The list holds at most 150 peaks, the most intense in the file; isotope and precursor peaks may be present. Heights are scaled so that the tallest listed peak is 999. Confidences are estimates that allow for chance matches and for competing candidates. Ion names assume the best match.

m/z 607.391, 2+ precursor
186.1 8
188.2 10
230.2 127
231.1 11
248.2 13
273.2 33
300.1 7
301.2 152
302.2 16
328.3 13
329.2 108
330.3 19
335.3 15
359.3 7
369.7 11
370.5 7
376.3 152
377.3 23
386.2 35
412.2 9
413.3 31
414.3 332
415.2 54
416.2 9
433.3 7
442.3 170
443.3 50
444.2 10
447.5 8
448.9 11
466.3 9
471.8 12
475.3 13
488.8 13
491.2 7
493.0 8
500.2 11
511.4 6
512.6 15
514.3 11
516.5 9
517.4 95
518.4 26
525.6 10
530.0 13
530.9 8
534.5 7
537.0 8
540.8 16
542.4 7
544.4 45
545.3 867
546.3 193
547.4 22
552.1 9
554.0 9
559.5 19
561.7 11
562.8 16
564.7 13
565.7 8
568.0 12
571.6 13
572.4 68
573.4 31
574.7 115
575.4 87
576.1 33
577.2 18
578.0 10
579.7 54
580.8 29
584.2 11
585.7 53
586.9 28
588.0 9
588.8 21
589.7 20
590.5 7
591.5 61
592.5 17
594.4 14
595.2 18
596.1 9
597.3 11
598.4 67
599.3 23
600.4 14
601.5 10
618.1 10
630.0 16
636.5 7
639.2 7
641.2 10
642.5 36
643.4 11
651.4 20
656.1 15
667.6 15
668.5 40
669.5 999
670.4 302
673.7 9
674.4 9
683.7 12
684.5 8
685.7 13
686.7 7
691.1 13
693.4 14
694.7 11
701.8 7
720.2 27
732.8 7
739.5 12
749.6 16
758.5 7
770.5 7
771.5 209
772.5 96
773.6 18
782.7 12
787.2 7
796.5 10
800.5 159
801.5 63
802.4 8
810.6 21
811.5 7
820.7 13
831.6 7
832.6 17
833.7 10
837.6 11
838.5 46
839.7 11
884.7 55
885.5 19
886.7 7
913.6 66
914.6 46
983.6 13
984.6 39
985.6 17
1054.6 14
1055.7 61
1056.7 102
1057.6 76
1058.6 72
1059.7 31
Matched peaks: 273.2 [a1], 301.2 [b1], 376.3 [y1], 377.3 [y1 M+1], 386.2 [a2], 414.3 [b2], 415.2 [b2 M+1], 517.4 [a3], 545.3 [b3], 546.3 [b3 M+1], 572.4 [y3], 573.4 [y3 M+1], 598.4 [parent-H2O^2], 642.5 [b4], 643.4 [b4 M+1], 669.5 [y4], 670.4 [y4 M+1], 800.5 [y5], 801.5 [y5 M+1], 810.6 [a6], 838.5 [b6], 913.6 [y6], 914.6 [y6 M+1]
What it could be:
1. (tmt)-ALMPPVK(tmt) - very strong
Mods: a TMT 6/10/11-plex tag on the N-terminus and a TMT 6/10/11-plex tag on K7
Elemental formula: C51[13C]8H102N10[15N]2O12S
Bonds covered: 5 of 6
From protein: Rho GTPase-activating protein 12 (ARHGAP12, Q8IWW6)
Residues: 76-82
Species: Homo sapiens
Order not fixed by the main ion series: P5-V6

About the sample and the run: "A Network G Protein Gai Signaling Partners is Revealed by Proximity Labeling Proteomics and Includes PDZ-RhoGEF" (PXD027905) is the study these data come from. Sampled organism(s): Homo sapiens. Enzymatic digestion was performed using trypsin. Instrument: Orbitrap Fusion; fragmentation: CID. Fragment masses are of low resolution, good to about 0.5 m/z.